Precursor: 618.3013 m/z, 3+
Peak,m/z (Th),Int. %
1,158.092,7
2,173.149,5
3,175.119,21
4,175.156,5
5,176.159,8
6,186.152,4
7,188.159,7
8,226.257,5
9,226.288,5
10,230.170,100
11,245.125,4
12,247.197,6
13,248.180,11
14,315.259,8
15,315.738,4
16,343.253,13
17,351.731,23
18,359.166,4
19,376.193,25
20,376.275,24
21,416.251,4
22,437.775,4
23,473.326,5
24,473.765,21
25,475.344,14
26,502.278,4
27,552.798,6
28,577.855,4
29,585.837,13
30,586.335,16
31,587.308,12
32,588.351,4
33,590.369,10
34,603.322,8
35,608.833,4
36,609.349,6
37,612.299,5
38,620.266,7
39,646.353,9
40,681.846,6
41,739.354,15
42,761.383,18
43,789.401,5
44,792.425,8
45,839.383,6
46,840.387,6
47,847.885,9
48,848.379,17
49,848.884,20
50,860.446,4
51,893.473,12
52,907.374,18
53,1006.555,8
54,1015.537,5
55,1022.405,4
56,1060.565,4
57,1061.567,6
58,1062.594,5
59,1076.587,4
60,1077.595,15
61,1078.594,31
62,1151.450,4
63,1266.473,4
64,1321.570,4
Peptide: (+229.16)-K(+229.16)DEDGTEEDNSR
Posterior probability: 99%
PTMs: a TMT 6/10/11-plex tag on the N-terminus and a TMT 6/10/11-plex tag on K1
Theoretical neutral mass: 1851.8852 Da
Precursor mass error: -1.7 ppm
Explained intensity: 41%
Cleavages seen: 10 of 11
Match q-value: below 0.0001
Neutral mass: 1851.882 Da
Order not fixed by the main ion series: N10-S11
Fragment assignments: 175.119 y1 +R, 376.193 y3 +NS, 620.266 y5 +ED, 907.374 y8 +GTE, 1022.405 y9 +D, 1151.450 y10 +E, 1266.473 y11 +D, 351.731 b2 2+ +(+229.16)-K(+229.16)D, 416.251 b3 2+ +E, 473.765 b4 2+ +D, 502.278 b5 2+ +G, 552.798 b6 2+ +T, 681.846 b8 2+ +EE, 739.354 b9 2+ +D, 158.092 y1-NH3, 245.125 y2-NH3, 359.166 y3-NH3, 612.299 precursor-H2O 3+, 230.170 intact tag

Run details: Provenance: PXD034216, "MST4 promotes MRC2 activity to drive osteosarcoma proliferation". The sample was sourced from Homo sapiens. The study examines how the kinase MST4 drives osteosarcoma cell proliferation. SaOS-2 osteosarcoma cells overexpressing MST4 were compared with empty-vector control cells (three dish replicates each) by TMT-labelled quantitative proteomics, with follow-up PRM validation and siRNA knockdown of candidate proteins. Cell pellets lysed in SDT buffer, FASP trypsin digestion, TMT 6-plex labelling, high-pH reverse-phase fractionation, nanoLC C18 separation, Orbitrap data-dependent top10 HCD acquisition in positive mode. Sample details: strain: SaOS-2; material: osteosarcoma cells; tmt mix: MST4 overexpression and empty vector control, three replicates each. Protein digestion was performed with trypsin. Instrument: Orbitrap Fusion, HCD.